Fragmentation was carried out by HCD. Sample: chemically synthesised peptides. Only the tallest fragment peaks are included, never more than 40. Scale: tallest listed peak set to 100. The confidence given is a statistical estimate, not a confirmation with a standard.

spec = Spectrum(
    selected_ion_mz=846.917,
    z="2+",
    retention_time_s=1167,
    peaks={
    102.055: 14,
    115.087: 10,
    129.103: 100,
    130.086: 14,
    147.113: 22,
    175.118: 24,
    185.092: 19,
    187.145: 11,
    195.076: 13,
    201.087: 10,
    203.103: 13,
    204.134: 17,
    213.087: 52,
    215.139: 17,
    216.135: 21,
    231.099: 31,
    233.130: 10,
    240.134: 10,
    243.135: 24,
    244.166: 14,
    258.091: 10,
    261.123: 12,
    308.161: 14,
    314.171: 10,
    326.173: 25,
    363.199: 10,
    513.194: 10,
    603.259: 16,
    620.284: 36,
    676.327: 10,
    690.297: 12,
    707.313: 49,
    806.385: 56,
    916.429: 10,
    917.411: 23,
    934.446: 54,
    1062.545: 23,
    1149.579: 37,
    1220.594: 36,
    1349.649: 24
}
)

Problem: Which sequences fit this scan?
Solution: ETLEASKQVSPC[Carbamidomethyl]STR [99%]

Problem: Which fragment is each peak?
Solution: 175.118 (y1) | 363.199 (y3) | 620.284 (y5) | 707.313 (y6) | 806.385 (y7) | 934.446 (y8) | 1062.545 (y9) | 1149.579 (y10) | 1220.594 (y11) | 1349.649 (y12) | 231.099 (b2) | 603.259 (y5-NH3) | 690.297 (y6-NH3) | 916.429 (y8-H2O) | 917.411 (y8-NH3) | 213.087 (b2-H2O) | 326.173 (b3-H2O) | 102.055 (a1) | 203.103 (a2) | 185.092 (int. SP) | 187.145 (int. TL-CO) | 201.087 (int. EA) | 215.139 (int. TL) | 216.135 (int. SK) | 243.135 (int. LE) | 258.091 (int. PC[Carbamidomethyl]) | 314.171 (int. LEA)